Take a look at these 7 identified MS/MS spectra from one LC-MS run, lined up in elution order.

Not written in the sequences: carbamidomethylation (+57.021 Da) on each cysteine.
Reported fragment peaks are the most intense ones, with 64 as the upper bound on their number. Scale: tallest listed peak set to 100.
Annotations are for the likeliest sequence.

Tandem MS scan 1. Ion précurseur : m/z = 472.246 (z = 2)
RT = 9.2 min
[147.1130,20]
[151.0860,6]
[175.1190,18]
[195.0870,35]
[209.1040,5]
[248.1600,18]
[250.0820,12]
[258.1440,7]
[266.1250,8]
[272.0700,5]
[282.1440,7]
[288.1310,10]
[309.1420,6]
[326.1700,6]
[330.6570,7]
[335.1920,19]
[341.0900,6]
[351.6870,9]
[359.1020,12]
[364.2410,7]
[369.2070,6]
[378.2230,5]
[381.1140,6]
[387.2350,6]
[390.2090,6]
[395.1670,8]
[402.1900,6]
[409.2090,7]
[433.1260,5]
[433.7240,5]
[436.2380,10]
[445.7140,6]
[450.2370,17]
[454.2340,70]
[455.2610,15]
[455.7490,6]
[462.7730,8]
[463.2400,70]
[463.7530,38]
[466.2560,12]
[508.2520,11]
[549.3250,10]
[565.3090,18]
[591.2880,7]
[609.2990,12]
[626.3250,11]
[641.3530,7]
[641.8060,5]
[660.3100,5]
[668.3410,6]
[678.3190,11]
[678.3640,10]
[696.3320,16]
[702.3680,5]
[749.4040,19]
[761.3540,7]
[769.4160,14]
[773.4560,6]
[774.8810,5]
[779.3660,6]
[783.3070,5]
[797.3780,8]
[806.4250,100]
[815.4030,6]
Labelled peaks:
147.1130,y1 +K
248.1600,y2 +T
335.1920,y3 +S
436.2380,y4 +T
549.3250,y5 +L
678.3640,y6 +E
749.4040,y7 +A
806.4250,y8 +G
195.0870,b2 +HG
266.1250,b3 +A
395.1670,b4 +E
508.2520,b5 +L
609.2990,b6 +T
696.3320,b7 +S
797.3780,b8 +T
591.2880,b6-18
678.3190,b7-18
779.3660,b8-18
463.2400,precursor-18^2+
Leading candidate: HGAELTSTK [99%]
Modified residues: none; Intensity explained: 47%; Organism: Toxoplasma gondii

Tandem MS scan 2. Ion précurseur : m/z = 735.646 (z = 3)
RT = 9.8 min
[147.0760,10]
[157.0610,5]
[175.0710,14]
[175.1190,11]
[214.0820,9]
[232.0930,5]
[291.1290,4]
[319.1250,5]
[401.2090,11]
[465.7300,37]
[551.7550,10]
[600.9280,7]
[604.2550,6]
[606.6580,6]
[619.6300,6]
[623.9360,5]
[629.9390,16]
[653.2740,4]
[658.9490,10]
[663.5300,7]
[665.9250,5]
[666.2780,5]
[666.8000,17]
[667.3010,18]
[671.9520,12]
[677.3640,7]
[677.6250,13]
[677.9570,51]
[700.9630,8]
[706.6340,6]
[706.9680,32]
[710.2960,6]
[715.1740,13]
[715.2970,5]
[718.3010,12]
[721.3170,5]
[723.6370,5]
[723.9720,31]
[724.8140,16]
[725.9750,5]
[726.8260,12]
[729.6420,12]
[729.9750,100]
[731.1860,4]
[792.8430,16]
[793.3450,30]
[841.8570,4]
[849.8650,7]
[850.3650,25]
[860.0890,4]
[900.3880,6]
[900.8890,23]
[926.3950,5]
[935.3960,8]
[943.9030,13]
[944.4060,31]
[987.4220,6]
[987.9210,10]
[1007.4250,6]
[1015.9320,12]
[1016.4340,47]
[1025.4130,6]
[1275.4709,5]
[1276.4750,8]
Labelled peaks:
175.1190,y1 +R
401.2090,y6^2+
465.7300,y7^2+ +E
551.7550,y9^2+ +GD
666.8000,y11^2+ +TE
792.8430,y13^2+ +HD
849.8650,y14^2+ +N
900.3880,y15^2+ +T
943.9030,y16^2+ +S
987.4220,y17^2+ +S
1015.9320,y18^2+ +G
677.6250,y18^3+
706.6340,y19^3+ +S
175.0710,b2 +SS
232.0930,b3 +G
319.1250,b4 +S
1275.4709,b13
935.3960,y16-17^2+
1007.4250,y18-17^2+
157.0610,b2-18
214.0820,b3-18
147.0760,a2
291.1290,a4
729.6420,precursor-18^3+
729.9750,precursor-17^3+
667.3010,y11^2+ iso1
793.3450,y13^2+ iso1
987.9210,y17^2+ iso1
Leading candidate: SSGSSTNHDTEGDEGEFHRR [99%]
Modified residues: none; Intensity explained: 47%; Organism: Toxoplasma gondii

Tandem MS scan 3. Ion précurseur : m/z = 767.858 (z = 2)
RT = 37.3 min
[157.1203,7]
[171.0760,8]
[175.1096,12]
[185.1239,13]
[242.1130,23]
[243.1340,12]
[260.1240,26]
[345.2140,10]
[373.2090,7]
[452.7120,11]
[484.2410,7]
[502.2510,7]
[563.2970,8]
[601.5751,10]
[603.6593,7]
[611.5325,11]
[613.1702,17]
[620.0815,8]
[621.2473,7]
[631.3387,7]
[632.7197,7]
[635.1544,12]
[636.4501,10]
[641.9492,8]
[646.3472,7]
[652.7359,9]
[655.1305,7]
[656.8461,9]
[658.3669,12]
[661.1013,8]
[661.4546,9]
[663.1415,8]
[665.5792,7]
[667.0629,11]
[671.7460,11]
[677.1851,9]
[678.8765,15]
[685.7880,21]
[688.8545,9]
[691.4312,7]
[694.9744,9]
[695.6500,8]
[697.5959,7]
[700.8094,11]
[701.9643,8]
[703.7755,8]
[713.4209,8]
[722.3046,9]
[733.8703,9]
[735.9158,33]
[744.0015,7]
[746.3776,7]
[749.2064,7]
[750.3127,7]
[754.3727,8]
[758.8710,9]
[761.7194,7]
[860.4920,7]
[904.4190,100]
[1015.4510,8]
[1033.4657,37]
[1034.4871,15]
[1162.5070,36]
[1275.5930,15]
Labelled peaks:
563.2970,y5
904.4190,y8 +PED
452.7120,y8^2+
1033.4657,y9 +E
1162.5070,y10 +E
1275.5930,y11 +L
260.1240,b3 +STA
373.2090,b4 +L
502.2510,b5 +E
1015.4510,y9-18
171.0760,b2-18
242.1130,b3-18
484.2410,b5-18
345.2140,a4
Leading candidate: STALEEPEDSMAVR [90%]
Modified residues: none; Intensity explained: 38%; Organism: Toxoplasma gondii

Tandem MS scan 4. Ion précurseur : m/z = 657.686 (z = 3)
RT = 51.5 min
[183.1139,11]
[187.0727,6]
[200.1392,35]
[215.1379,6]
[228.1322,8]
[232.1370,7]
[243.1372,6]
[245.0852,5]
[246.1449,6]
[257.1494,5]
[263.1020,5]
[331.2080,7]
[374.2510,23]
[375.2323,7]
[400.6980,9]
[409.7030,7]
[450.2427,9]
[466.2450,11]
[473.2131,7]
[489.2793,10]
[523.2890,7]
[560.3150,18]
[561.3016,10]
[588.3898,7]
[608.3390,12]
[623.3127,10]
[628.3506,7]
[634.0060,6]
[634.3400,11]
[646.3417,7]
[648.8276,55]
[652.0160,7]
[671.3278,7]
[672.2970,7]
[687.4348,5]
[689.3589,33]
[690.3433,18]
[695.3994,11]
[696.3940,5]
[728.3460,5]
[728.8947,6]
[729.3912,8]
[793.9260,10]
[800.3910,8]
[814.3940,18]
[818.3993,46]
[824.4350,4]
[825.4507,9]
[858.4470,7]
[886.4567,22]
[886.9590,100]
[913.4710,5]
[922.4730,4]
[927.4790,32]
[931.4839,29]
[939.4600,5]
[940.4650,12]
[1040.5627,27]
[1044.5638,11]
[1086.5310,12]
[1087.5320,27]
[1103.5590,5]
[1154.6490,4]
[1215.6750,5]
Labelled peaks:
374.2510,y3 +ARK
489.2793,y4 +D
560.3150,y5 +A
689.3589,y6 +E
818.3993,y7 +E
409.7030,y7^2+
931.4839,y8 +L
466.2450,y8^2+
1044.5638,y9 +L
886.4567,y16^2+
634.0060,y17^3+ +K
200.1392,b2 +AK
814.3940,b8
927.4790,b9 +L
1040.5627,b10 +L
800.3910,y7-18
400.6980,y7-18^2+
913.4710,y8-18
183.1139,b2-17
187.0727,GE internal
634.3400,y17^3+ iso1
Leading candidate: AKGEELEGLLLEEADARK [99%]
Modified residues: none; Intensity explained: 44%; Organism: Toxoplasma gondii

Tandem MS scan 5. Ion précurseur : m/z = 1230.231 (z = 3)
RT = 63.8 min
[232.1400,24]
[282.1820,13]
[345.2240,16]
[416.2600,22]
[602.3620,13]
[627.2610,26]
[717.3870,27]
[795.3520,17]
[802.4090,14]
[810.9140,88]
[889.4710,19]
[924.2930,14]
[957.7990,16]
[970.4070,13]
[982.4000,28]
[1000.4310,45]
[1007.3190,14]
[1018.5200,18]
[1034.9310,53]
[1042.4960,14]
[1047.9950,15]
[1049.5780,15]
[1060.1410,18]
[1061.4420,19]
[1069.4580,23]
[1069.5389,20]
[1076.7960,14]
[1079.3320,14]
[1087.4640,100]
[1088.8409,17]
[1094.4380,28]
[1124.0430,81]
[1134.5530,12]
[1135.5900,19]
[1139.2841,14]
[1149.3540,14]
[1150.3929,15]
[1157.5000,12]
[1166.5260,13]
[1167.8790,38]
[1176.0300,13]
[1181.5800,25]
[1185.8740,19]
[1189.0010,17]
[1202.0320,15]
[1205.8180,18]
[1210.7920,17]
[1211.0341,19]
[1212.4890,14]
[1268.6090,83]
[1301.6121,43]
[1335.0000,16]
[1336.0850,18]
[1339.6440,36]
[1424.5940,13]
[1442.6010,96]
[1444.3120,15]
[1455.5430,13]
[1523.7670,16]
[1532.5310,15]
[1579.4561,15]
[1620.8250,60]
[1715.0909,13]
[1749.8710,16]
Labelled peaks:
232.1400,y2 +GR
345.2240,y3 +L
416.2600,y4 +A
602.3620,y6 +SV
717.3870,y7 +D
889.4710,y9 +TA
1018.5200,y10 +E
1181.5800,y11 +Y
1268.6090,y12 +S
1339.6440,y13 +A
1523.7670,y15 +AL
1620.8250,y16 +P
810.9140,y16^2+
1749.8710,y17 +E
1124.0430,y22^2+
1301.6121,y25^2+ +PEE
1000.4310,b9
1087.4640,b10 +S
1442.6010,b13 +PEE
970.4070,b18^2+
1034.9310,b19^2+ +E
1211.0341,b23^2+
1336.0850,b25^2+ +SY
1069.4580,b10-18
1424.5940,b13-18
1202.0320,b23-18^2+
282.1820,PAL internal
627.2610,PGDEVE internal
Leading candidate: ERGEEAQEASPEEPGDEVEPALASYETADSVALGR [90%]
Modified residues: none; Intensity explained: 63%; Organism: Toxoplasma gondii

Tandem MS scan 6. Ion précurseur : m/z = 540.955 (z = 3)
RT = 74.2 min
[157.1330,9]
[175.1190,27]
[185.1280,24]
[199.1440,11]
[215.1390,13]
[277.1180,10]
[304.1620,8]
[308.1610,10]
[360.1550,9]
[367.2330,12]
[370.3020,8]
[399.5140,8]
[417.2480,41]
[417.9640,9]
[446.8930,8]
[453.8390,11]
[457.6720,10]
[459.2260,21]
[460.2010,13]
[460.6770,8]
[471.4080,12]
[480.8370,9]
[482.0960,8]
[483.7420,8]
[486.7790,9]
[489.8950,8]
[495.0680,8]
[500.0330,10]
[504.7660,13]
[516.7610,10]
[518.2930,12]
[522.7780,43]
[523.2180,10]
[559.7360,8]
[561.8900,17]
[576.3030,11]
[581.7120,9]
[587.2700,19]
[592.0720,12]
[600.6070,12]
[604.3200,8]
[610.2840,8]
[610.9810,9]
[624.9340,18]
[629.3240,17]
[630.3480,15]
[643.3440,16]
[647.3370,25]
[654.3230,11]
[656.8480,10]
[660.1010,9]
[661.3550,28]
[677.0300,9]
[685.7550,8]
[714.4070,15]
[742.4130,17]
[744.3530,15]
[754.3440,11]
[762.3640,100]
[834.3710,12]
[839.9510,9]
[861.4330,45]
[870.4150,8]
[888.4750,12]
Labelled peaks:
175.1190,y1 +R
304.1620,y2 +E
417.2480,y3 +I
518.2930,y4 +T
647.3370,y5 +E
762.3640,y6 +D
861.4330,y7 +V
185.1280,b2 +LA
661.3550,b6
629.3240,y5-18
744.3530,y6-18
643.3440,b6-18
742.4130,b7-18
157.1330,a2
199.1440,VV internal
215.1390,TI internal
277.1180,FE internal
Leading candidate: LAVFETVVDETIER [99%]
Modified residues: none; Intensity explained: 44%; Organism: Toxoplasma gondii

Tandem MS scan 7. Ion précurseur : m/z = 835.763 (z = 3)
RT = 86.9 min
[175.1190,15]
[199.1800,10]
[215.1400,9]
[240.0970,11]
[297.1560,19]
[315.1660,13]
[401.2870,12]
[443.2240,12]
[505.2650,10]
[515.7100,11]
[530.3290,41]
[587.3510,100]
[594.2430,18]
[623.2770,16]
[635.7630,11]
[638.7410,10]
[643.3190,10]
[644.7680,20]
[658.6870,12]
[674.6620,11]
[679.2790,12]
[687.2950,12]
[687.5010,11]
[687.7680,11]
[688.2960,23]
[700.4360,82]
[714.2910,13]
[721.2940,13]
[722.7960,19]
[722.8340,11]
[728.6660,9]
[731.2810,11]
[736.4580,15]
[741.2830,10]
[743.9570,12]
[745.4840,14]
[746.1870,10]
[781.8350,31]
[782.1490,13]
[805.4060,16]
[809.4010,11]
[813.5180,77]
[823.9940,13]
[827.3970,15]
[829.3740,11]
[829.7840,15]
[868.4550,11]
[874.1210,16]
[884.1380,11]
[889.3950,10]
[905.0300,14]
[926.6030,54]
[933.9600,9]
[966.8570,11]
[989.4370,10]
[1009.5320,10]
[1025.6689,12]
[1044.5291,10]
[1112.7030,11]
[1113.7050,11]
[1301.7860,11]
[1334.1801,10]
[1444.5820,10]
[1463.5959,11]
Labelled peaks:
175.1190,y1 +R
401.2870,y3 +LL
530.3290,y4 +E
587.3510,y5 +G
700.4360,y6 +I
813.5180,y7 +L
926.6030,y8 +L
1025.6689,y9 +V
1112.7030,y10 +S
315.1660,b4
443.2240,b5 +Q
687.2950,b7 +DE
297.1560,b4-18
1113.7050,y10 iso1
Leading candidate: AATAQDESTGDGTTSSVLLIGELLR [99%]
Modified residues: none; Intensity explained: 43%; Organism: Toxoplasma gondii

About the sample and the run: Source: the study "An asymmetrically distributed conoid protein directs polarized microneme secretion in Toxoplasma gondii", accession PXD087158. The specimen is from Toxoplasma gondii ME49. Conditions of this sample: extract: streptavidin enrichment of biotinylated proteins, in-gel tryptic digest. Protease used: trypsin.